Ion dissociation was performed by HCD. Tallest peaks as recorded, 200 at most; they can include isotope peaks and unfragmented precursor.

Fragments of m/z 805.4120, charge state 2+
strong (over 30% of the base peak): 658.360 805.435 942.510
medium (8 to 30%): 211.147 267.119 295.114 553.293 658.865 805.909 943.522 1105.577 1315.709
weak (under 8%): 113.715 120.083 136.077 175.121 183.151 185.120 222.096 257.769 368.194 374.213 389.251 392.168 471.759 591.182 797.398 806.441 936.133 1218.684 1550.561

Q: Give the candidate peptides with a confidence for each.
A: MYPLYHSLTDLTR (confident, 99%)

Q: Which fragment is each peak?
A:
| m/z | ion |
|---|---|
| 136.077 | Y immonium |
| 175.121 | y1+ |
| 183.151 | PL-CO internal |
| 211.147 | PL internal |
| 267.119 | a2+ |
| 295.114 | b2+ |
| 374.213 | YPL internal |
| 389.251 | y3+ |
| 392.168 | b3+ |
| 471.759 | y8++ |
| 553.293 | y9++ |
| 658.360 | y11++ |
| 658.865 | y11++ M+1 |
| 942.510 | y8+ |
| 943.522 | y8+ M+1 |
| 1105.577 | y9+ |
| 1315.709 | y11+ |

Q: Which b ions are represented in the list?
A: b2 and b3.

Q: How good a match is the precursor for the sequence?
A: The mass error is +7.7 ppm, as the calculated m/z is 805.4058.

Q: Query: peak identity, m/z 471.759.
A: You are looking at y8++ at m/z 471.759, which corresponds to the last 8 residues (HSLTDLTR), charge 2+.